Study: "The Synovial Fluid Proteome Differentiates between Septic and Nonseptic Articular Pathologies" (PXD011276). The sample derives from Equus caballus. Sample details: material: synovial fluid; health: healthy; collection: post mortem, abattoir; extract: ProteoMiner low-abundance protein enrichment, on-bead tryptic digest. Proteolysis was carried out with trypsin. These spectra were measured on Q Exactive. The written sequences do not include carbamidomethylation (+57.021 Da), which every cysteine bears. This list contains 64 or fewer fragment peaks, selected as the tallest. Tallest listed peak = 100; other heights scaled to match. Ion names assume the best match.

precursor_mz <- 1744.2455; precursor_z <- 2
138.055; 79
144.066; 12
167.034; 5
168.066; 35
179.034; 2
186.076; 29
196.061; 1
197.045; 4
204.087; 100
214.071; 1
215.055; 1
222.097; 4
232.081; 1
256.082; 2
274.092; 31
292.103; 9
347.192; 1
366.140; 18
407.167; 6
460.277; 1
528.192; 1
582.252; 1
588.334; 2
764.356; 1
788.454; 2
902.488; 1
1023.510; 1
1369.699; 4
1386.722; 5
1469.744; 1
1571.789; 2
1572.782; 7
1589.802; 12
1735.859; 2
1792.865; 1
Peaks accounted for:
y3 +AEK	347.19
y4 +L	460.28
y5 +Q	588.33
y7 +SL	788.45
y8 +N	902.49
b5-NH3	582.25
b9-NH3	1023.51
oxonium HexNAc fragment	138.06
oxonium HexNAc fragment	144.07
oxonium HexNAc-2H2O	168.07
oxonium HexNAc-H2O	186.08
oxonium HexNAc	204.09
oxonium NeuAc-H2O	274.09
oxonium NeuAc	292.10
oxonium HexHexNAc	366.14
oxonium Hex2HexNAc	528.19
Y0	1386.72
Y1	1589.80
Y1+Fuc	1735.86
Y2	1792.87
Assignment: QELN(HexNAc5Hex4Fuc1NeuAc1)NSLQLAEK
Confidence: strong, 90%
Other candidates: nothing close
Mods: an N-glycan of composition HexNAc5Hex4Fuc1NeuAc1 on N4
Chemical formula: C139H231N23O79
Intensity explained: 89%
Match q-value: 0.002
Protein: Clusterin (CLU, Q29482)
Species: Equus caballus
Precursor neutral mass: 3486.476 Da